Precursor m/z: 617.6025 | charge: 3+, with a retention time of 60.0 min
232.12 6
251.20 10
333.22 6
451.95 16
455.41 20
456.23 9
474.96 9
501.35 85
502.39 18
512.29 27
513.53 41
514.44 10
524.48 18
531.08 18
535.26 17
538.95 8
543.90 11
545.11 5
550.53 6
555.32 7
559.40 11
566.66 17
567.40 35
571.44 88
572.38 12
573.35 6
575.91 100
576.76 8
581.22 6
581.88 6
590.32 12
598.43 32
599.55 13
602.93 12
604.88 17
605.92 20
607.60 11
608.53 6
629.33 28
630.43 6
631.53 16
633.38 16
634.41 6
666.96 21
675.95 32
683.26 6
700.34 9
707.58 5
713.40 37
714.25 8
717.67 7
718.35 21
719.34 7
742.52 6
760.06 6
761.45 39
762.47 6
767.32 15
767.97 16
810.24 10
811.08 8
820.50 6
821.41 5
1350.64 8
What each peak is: 232.12 (y2 +GR), 333.22 (y3 +T), 501.35 (y5 +PA), 251.20 (y5^2), 742.52 (y7 +LQ), 451.95 (y8^2 +C[+57.0215]), 538.95 (y9^2 +C[+71.0371]), 567.40 (y10^2 +G), 631.53 (y12^2 +GA), 717.67 (y14^2 +TA), 590.32 (b5), 718.35 (b7 +GA), 555.32 (b10^2 +GC[+71.0371]C[+57.0215]), 1350.64 (b12 +LQ), 675.95 (b12^2), 760.06 (b14^2 +PA), 810.24 (b15^2 +T), 700.34 (b7-H2O), 602.93 (y11^2 or b11-H2O^2), 629.33 (y6 or b6-H2O), 666.96 (y13^2 or b12-H2O^2), 502.39 (y5 iso1), 719.34 (b7 iso1)
Best candidate: EQC[+57.0215]TAGAGC[+71.0371]C[+57.0215]LQPATGR (0.90)
Molecular formula: C71H119N25O27S3
Calculated mass: 1849.7869 Da
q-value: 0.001

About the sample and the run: The sample derives from Homo sapiens. Digestion: trypsin. The technique used to fragment the peptides was CID. Fragment m/z values are accurate only to about 0.5.